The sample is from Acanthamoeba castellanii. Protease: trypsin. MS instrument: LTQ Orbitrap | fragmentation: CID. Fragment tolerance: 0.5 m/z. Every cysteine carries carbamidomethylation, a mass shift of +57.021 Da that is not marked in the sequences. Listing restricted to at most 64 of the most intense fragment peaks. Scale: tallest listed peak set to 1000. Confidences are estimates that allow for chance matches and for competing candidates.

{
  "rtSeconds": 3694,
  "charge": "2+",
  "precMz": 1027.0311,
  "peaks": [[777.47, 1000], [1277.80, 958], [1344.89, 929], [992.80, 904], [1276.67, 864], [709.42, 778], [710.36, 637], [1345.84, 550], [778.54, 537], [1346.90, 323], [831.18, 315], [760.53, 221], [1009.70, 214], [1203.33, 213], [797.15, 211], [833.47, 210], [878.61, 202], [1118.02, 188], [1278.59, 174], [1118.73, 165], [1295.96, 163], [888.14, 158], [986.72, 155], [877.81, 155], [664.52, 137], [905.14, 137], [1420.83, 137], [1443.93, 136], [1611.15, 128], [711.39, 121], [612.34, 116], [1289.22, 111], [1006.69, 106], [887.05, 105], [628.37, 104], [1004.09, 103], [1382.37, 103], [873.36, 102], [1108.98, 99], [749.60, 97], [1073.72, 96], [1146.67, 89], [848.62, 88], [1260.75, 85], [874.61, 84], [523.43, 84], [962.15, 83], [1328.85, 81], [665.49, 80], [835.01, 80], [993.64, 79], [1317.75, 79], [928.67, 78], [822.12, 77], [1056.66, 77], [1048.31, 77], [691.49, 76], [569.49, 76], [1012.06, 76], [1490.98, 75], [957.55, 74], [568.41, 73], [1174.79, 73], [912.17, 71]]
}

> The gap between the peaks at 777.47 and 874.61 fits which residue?
A residue mass of 97.05, that of proline (P), matches the observed gap of 97.14.

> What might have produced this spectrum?
#1 IHWNLIPATGQLPPAYFD | 0.99

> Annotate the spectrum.
mz,ion
777.47,b6
1344.89,b12
1276.67,y12
709.42,y6
1345.84,b12 isotope
778.54,b6 isotope
760.53,b6-NH3
664.52,b5
612.34,y5
887.05,b16 2+
749.60,a6
874.61,b7
523.43,a4
928.67,b8-NH3
691.49,y6-H2O